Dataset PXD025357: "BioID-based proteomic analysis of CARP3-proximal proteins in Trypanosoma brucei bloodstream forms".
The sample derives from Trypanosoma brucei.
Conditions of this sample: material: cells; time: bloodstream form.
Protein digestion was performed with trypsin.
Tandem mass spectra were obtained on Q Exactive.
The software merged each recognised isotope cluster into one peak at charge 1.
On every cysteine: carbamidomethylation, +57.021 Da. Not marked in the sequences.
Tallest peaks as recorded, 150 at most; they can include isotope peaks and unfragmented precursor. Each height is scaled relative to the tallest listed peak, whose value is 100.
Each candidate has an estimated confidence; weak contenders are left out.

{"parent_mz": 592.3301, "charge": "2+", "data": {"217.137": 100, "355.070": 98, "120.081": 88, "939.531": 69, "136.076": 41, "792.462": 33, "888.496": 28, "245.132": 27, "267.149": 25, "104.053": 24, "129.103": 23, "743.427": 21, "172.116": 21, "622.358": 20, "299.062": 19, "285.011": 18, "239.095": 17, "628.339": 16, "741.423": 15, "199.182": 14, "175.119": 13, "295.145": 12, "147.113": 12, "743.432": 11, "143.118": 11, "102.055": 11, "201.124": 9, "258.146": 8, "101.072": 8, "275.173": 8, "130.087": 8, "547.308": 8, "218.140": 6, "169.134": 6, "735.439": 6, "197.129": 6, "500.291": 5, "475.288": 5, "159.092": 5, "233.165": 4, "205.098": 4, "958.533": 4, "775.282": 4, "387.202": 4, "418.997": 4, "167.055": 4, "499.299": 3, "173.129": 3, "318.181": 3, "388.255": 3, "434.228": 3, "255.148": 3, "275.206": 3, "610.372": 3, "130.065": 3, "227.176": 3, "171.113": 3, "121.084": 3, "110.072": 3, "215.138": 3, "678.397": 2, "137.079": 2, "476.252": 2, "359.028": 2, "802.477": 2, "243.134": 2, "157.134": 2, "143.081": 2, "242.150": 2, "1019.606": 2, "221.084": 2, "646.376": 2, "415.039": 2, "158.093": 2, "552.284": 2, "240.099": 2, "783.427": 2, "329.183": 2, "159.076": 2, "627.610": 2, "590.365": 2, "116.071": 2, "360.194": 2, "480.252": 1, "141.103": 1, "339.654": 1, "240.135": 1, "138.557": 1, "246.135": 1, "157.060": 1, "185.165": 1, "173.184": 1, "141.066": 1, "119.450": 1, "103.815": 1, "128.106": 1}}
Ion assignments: 147.113 [y1+ +K], 275.173 [y2+ +Q], 388.255 [y3+ +I], 475.288 [y4+ +S], 622.358 [y5+ +F], 735.439 [y6+ +I], 792.462 [y7+ +G], 939.531 [y8+ +F], 245.132 [b2+ +ML], 129.103 [y1-H2O+], 130.087 [y1-NH3+], 258.146 [y2-NH3+], 217.137 [a2+], 143.118 [int(GI-CO)], 171.113 [int(GI)], 173.129 [int(SI-CO)], 201.124 [int(SI)], 205.098 [int(FG)], 242.150 [int(IQ)], 318.181 [int(LFG)], 329.183 [int(SIQ)], 476.252 [int(FSIQ)], 101.072 [imm. Q], 104.053 [imm. M], 120.081 [imm. F], 121.084 [imm. F M+1], 218.140 [a2+ M+1], 246.135 [b2+ M+1]
Top candidate: MLFGIFSIQK
Match probability: 0.99
Lower-ranked matches: none close
Modified residues: none
Monoisotopic mass: 1182.6471 Da
Mass error: -1.2 ppm
Explained intensity: 49%
Backbone bonds with an ion: 8 of 9
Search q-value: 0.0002
Measured neutral mass: 1182.646 Da
Stretches of unproven order: M1-L2